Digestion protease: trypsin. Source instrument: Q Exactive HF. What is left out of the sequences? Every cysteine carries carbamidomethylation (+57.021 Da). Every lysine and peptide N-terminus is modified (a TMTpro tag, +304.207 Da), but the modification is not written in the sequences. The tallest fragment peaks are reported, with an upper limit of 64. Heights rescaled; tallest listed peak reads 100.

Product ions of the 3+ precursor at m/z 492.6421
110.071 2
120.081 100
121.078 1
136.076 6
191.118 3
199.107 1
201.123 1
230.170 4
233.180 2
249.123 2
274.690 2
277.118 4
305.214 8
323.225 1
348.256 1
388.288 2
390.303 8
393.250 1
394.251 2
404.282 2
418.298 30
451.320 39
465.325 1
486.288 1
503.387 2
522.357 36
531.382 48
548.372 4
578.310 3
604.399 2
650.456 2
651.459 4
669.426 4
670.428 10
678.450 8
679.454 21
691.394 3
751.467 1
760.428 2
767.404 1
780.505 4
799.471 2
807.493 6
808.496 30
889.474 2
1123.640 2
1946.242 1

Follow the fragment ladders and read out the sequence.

The precursor is at m/z 492.6421, its charge is 3+, and its neutral mass is 1474.904 Da.

The y-ion series, read from the C-terminus, with a start of 19.018 (water plus a proton):
y1 451.320: +432.302 = K(+304.21)
y2 522.357: +71.037 = A
y3 669.426: +147.069 = F
Mass difference, last y ion to MH+: 806.49 = a gap, left open

Series: b; read from: N-terminus; start: a proton (1.007):
b1 418.298: +417.291 = L/I with the terminal +304.21
b2 531.382: +113.084 = L/I
b3 678.450: +147.068 = F
b4 807.493: +129.043 = E
The whole peptide (MH+ - H2O) lies 650.41 above the last b ion, matching a gap, left open

So the match is ILFEFAK, and its mass works out to 1474.904 Da. The ladders do not distinguish L from I.

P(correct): 0.99
Peaks accounted for: y1 451.320, y2 522.357, y3 669.426, b1 418.298, b2 531.382, b3 678.450, b4 807.493, a1 390.303, a2 503.387, a3 650.456, internal FE-CO 249.123, internal FE 277.118, imm. F 120.081, whole tag 305.214